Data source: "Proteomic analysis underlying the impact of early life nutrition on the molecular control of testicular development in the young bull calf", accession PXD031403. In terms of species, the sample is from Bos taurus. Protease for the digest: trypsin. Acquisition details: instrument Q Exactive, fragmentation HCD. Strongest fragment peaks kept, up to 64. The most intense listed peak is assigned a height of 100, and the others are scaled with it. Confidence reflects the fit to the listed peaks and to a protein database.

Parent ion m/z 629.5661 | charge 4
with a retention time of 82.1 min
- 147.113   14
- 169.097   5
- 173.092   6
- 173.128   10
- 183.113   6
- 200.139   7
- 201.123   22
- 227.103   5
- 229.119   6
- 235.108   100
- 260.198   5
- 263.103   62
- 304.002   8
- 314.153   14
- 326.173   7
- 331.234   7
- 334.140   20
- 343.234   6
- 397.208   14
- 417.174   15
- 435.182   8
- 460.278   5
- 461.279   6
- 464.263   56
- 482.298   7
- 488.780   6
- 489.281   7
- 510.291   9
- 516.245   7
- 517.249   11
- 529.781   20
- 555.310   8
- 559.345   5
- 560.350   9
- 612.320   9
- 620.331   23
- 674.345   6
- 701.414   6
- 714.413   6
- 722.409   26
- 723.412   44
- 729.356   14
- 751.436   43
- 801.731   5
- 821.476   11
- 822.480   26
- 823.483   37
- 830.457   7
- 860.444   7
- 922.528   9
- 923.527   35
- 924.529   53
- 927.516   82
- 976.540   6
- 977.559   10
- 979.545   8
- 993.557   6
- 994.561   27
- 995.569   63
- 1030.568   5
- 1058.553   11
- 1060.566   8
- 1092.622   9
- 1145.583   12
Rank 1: IDTRNELESYAYSLK(+58.01)NQIGDK
Confidence: 0.40
Matched peaks: 147.113 y1, 674.345 y6, 860.444 y7, 1060.566 y9, 612.320 y10(2+), 229.119 b2, 729.356 b6, 201.123 a2